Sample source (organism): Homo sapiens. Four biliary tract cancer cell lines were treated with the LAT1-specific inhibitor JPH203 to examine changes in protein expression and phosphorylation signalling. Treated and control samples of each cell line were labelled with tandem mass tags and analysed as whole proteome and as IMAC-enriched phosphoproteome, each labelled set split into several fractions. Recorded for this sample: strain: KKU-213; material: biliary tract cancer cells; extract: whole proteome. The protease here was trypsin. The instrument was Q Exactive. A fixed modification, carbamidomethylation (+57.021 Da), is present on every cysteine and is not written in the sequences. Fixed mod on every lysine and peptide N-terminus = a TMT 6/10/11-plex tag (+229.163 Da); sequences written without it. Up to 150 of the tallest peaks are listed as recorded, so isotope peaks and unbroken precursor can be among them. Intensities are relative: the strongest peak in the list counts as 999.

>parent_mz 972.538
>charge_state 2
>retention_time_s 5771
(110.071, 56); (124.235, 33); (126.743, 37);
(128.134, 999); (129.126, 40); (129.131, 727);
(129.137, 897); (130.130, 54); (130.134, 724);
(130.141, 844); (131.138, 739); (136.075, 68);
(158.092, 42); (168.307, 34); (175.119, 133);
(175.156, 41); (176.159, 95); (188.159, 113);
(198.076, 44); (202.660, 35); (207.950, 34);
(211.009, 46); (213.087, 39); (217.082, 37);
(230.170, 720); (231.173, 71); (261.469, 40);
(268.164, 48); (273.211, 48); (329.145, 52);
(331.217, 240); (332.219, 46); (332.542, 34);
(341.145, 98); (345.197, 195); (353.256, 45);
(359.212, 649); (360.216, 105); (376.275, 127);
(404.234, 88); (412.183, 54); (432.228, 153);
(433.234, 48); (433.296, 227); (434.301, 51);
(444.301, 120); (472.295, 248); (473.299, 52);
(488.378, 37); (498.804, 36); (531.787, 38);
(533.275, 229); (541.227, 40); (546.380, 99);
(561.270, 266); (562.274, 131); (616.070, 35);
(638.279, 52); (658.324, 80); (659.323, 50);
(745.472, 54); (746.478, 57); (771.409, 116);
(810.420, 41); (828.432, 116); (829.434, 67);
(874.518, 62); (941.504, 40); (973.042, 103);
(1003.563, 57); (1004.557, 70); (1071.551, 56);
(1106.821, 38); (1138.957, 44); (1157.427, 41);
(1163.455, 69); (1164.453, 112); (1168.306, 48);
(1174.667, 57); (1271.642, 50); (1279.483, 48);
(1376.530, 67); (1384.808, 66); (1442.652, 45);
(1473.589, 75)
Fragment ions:
ion	m/z
y1	376.275
y2	433.296
y3	546.380
y5	745.472
y6	874.518
y7	1003.563
b1	345.197
b2	432.228
b3	561.270
b4	658.324
b5	771.409
b6	828.432
b7	941.504
b6-H2O	810.420
a2	404.234
a3	533.275
internal-PLG	268.164
internal-EAQ	329.145
cleaved tag	230.170
tag reporter	128.134
tag reporter	129.126
tag reporter	129.131
tag reporter	129.137
tag reporter	130.130
tag reporter	130.134
tag reporter	130.141
tag reporter	131.138
cleaved tag M+1	231.173
b2 M+1	433.234
y2 M+1	434.301
b3 M+1	562.274
b4 M+1	659.323
b6 M+1	829.434
Peptide: DSEPLGIEEAQIGK - 0.99
Mods: only the fixed ones; Formula: C79[13C]8H144N18[15N]2O29; Intensity explained: 68%; Bond coverage: 12 of 13; Protein: DNA-directed RNA polymerase I subunit RPA1 (POLR1A, O95602); Order taken from the database: A10-Q11